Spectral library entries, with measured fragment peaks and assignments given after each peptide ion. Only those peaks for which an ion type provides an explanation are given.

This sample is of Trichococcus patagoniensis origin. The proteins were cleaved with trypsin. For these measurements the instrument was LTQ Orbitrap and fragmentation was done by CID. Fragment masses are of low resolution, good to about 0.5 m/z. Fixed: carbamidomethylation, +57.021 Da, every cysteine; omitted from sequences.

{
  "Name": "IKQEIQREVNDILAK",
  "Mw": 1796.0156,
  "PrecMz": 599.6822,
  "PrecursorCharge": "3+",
  "mz": [444.16, 561.93, 649.95, 673.44, 677.23, 714.40, 769.88, 772.51, 778.46, 826.16, 842.60],
  "rel": [4, 26, 4, 2, 4, 12, 12, 2, 100, 12, 8],
  "annotation": ["y4+", "y14+++", "y11++", "y6+", "b11++", "y12++", "y13-NH3++ or y13-H2O++", "y7+", "y13++", "b14++", "y14++"]
}
Confidence: 0.99